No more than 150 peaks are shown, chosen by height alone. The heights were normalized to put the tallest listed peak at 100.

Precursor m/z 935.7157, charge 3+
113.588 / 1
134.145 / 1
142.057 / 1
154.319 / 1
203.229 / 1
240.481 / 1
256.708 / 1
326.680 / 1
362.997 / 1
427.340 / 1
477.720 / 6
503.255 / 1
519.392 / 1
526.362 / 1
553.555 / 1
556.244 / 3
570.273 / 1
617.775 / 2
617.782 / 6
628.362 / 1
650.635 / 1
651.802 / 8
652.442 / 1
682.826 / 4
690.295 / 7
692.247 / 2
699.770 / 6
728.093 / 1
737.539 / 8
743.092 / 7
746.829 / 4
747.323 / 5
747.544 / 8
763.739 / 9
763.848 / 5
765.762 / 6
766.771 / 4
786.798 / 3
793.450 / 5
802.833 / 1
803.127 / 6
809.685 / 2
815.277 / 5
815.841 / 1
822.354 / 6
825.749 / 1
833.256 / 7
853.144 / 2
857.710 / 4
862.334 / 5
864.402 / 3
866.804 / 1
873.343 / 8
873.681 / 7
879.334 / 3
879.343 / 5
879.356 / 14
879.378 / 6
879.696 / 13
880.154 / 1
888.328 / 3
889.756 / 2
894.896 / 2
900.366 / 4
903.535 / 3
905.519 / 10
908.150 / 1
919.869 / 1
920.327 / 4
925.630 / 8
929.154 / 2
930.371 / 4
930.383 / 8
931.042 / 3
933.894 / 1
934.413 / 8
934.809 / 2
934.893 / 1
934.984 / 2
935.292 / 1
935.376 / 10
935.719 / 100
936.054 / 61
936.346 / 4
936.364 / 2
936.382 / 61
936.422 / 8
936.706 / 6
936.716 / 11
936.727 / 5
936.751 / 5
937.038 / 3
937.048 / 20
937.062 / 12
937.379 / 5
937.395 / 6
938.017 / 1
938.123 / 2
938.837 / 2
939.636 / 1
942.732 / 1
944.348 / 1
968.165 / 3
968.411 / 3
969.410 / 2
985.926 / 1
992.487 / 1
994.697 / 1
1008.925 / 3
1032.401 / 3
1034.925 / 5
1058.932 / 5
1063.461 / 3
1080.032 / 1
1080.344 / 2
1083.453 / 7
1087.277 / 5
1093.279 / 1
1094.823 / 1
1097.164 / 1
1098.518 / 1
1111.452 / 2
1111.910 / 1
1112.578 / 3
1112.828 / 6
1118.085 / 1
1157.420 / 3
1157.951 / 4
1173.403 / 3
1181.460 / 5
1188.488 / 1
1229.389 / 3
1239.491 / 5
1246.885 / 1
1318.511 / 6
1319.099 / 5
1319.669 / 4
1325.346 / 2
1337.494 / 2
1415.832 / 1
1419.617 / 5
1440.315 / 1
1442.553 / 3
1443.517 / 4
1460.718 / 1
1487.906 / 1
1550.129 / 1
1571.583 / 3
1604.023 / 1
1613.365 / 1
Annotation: 690.295 y6, 968.411 y8, 1083.453 y9, 1442.553 y12, 1571.583 y13, 879.378 b7, 617.782 b10^2, 746.829 b12^2, 1181.460 y10-NH3, 747.323 b6-NH3, 862.334 b7-NH3, 935.719 parent^3, 936.054 parent^3 M+1, 936.382 parent^3 M+2, 936.716 parent^3 M+3, 969.410 y8 M+1
Candidate: VAPY[Phospho]RPDQQVEEDDDFMDENQGK (prob. 0.90)
Modifications: phosphorylation on Y4; Formula: C114H170N31O48PS; Theoretical neutral mass: 2804.1273 Da; Precursor error: -0.7 ppm

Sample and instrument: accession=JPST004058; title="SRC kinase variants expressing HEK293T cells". The sample was obtained from Homo sapiens. Sample details: strain: HEK293T; material: cell lysate; extract: TiO2 phosphopeptide enrichment. The peptides come from proteins digested with trypsin.